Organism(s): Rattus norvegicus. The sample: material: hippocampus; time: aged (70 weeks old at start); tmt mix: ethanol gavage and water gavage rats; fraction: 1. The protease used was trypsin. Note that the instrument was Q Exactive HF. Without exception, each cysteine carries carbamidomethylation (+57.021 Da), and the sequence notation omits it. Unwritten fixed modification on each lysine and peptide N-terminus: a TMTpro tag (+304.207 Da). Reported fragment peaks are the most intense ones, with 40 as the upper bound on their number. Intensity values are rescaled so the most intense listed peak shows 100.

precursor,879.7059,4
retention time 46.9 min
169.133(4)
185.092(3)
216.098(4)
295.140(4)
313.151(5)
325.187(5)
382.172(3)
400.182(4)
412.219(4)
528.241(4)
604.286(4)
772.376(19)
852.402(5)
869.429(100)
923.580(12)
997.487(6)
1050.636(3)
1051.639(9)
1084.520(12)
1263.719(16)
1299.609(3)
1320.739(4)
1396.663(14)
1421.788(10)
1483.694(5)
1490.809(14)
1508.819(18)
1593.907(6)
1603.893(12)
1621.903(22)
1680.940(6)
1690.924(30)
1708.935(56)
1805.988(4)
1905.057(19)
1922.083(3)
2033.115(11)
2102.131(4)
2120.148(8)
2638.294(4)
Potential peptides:
1. AKDQPDGTSLSPVQSPSQSQPPAACTPR [firm]
Precursor error: -0.8 ppm
Intensity explained: 96%
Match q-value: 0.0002
Precursor neutral mass: 3514.794 Da
Order not fixed by the main ion series: A1-D3, P5-D6, S17-Q18, P22-A23, A24-R28
Assigned peaks:
- int(SP), 185.09
- int(QS), 216.10
- int(QSP-H2O), 295.14
- int(QSP), 313.15
- int(PVQ), 325.19
- int(QSPS), 400.18
- int(SPVQ), 412.22
- int(PSQSQ), 528.24
- y5, 604.29
- y7, 772.38
- y8-NH3, 852.40
- y8, 869.43
- b3, 923.58
- y9, 997.49
- b4, 1051.64
- y10, 1084.52
- b6, 1263.72
- y12, 1299.61
- b7, 1320.74
- y13, 1396.66
- b8, 1421.79
- y14, 1483.69
- b9-H2O, 1490.81
- b9, 1508.82
- a10, 1593.91
- b10-H2O, 1603.89
- b10, 1621.90
- a11, 1680.94
- b11-H2O, 1690.92
- b11, 1708.94
- b12, 1805.99
- b13, 1905.06
- b14, 2033.12
- b15-H2O, 2102.13
- b15, 2120.15